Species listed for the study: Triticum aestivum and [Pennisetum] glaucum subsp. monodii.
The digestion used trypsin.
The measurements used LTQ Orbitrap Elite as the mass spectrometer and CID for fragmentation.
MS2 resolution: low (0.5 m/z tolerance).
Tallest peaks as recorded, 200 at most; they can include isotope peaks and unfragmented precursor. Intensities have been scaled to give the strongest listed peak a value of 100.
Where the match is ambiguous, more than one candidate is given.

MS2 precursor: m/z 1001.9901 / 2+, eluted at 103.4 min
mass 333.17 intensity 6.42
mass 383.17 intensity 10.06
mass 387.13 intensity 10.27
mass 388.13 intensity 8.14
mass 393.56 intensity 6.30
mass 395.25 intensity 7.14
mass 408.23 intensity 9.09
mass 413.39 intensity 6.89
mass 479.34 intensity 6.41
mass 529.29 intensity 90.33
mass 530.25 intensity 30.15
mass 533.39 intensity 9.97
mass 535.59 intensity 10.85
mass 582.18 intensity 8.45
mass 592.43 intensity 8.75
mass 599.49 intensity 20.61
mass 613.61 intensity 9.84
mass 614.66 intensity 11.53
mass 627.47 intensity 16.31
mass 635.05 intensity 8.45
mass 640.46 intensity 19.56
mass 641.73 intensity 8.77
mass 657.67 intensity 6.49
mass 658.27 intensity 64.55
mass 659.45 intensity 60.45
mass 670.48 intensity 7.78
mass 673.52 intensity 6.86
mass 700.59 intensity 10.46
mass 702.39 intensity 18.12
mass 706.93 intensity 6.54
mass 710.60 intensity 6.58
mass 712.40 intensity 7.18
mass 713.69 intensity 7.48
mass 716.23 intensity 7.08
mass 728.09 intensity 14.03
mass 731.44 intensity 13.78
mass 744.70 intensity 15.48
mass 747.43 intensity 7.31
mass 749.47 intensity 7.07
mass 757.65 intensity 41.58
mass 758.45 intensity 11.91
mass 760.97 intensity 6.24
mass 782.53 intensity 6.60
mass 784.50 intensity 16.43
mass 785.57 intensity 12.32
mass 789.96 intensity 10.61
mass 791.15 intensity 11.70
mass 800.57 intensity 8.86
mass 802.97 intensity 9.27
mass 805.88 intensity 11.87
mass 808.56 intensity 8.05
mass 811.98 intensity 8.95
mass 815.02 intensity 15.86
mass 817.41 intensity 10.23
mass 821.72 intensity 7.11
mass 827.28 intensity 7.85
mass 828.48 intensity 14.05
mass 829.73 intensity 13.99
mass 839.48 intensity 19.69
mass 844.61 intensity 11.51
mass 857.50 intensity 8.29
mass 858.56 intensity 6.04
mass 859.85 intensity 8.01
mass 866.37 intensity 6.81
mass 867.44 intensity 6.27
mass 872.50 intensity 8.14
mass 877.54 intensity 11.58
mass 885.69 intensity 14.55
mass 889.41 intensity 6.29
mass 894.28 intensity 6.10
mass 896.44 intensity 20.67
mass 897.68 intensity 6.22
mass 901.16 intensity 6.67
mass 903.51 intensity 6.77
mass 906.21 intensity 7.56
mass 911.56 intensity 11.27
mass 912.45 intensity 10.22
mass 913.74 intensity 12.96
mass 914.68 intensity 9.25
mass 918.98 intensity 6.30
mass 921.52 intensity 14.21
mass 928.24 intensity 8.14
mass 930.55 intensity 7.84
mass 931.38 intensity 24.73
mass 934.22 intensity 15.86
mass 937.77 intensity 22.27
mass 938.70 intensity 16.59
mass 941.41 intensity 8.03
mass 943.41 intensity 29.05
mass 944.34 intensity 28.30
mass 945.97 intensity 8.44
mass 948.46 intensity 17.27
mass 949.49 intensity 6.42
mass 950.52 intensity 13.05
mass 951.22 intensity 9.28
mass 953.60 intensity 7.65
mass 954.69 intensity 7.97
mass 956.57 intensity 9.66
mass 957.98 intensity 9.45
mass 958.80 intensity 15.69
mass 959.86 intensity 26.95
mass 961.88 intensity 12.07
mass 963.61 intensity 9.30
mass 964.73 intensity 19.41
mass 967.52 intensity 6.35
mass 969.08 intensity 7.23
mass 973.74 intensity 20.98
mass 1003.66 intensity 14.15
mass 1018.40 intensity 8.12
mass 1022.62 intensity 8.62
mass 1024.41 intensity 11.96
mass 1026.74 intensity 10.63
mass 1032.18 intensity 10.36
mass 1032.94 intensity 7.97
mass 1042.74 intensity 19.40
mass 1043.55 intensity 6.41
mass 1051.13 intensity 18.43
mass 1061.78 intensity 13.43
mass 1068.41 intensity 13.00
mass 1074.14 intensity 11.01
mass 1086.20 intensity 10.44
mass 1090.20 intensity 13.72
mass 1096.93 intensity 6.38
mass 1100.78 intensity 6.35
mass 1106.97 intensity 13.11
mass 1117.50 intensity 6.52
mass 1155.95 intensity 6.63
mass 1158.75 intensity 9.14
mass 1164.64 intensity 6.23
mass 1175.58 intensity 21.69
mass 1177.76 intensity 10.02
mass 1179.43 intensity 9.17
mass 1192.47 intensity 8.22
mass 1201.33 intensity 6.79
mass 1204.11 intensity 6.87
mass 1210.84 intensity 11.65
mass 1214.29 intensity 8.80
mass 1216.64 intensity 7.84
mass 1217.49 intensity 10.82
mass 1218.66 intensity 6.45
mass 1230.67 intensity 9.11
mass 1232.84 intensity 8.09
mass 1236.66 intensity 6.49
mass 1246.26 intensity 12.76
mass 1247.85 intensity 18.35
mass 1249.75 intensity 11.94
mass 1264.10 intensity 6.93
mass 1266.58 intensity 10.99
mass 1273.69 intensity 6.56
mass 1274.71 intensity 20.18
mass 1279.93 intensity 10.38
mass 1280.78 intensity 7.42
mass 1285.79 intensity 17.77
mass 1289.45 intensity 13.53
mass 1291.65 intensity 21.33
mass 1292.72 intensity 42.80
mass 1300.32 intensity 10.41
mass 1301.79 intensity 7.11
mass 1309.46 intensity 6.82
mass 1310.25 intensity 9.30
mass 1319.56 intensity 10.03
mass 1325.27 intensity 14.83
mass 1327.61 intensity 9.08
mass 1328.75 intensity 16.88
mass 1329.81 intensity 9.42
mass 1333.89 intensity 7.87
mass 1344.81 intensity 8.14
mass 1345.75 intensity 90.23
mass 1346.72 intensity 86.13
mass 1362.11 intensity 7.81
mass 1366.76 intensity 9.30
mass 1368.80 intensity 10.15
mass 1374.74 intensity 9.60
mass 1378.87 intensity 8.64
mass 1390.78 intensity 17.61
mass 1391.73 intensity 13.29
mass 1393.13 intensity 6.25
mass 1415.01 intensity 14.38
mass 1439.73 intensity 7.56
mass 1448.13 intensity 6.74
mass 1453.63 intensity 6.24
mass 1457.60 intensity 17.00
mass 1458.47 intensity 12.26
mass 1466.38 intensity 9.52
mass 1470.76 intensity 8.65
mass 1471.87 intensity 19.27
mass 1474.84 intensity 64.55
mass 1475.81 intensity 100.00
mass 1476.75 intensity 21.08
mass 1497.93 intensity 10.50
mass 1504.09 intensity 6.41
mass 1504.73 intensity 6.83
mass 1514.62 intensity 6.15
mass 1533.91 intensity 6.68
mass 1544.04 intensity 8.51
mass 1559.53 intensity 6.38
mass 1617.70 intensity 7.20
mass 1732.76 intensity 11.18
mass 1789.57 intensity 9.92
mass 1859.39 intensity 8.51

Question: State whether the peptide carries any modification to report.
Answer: None to report.

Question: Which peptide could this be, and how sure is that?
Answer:
  DAEAILVNSFDAVEPDAAR, probability 0.99

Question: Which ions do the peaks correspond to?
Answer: 529.29: y5, 1345.75: b13, 1346.72: b13 13C, 658.27: y6, 1474.84: b14, 757.65: y7, 530.25: y5 13C, 943.41: y9, 1175.58: b11, 1291.65: y12, 896.44: b9-NH3, 1390.78: y13, 1328.75: b13-NH3, 828.48: y8, 1391.73: y13 13C, 758.45: y7 13C, 844.61: y16++, 387.13: b4, 1177.76: y11, 1329.81: b13-NH3 13C, 1327.61: b13-H2O, 808.56: b8-H2O, 712.40: b7, 1273.69: y12-H2O

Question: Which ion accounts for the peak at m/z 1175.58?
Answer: The annotation at m/z 1175.58 is b11, which stands for the first 11 residues (DAEAILVNSFD), charge 1+.

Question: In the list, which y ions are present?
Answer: y5, y6, y7, y8, y9, y11, y12, y13 and y16.